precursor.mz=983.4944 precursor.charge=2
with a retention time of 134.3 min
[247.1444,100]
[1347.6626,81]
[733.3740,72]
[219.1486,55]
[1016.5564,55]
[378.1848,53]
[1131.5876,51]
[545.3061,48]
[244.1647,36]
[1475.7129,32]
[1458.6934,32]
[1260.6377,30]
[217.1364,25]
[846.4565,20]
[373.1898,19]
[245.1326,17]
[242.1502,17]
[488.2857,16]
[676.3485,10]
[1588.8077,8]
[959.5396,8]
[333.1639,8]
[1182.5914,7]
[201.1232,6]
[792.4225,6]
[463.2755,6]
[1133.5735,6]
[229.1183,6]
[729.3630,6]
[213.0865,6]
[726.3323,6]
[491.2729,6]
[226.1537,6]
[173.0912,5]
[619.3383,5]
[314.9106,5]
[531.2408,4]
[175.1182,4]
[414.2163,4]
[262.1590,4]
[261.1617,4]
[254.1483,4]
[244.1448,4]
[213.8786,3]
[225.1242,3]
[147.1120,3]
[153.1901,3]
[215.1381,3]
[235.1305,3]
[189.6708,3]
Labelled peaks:
147.1120 → y1 +K
244.1647 → y2 +P
488.2857 → y4 +PF
545.3061 → y5 +G
676.3485 → y6 +M
733.3740 → y7 +G
846.4565 → y8 +L
959.5396 → y9 +L
1016.5564 → y10 +G
1131.5876 → y11 +N(deam)
1260.6377 → y12 +E
1347.6626 → y13 +S
1475.7129 → y14 +Q
1588.8077 → y15 +L
247.1444 → b2 +FV
378.1848 → b3 +M
491.2729 → b4 +L
619.3383 → b5 +Q
226.1537 → y2-H2O
1458.6934 → y14-NH3
729.3630 → y14-H2O 2+
219.1486 → a2
463.2755 → a4
217.1364 → int ML-CO
242.1502 → int LQ
245.1326 → int ML
373.1898 → int MLQ
Interpretation: FVMLQSEN(deam)GLLGMGPFPK
Certainty: 0.99
Modified residues: deamidation on N8 | Precursor mass error: +0.1 ppm | Bonds covered: 15 of 17 | Source protein: Succinyl-CoA--3-ketoacid-CoA transferase (B9G79_08660, A0A1Z3N896) | Protein positions: 41-58 | Neutral mass: 1964.974 Da | Residues the ladder does not order: F1-V2, P15-F16

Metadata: Sample details: organism: Bdellovibrio bacteriovorus; material: cells; extract: whole cell extract; method: Q Exactive, HCD, 120 min gradient. Protease used: trypsin. The spectra were recorded with HCD fragmentation.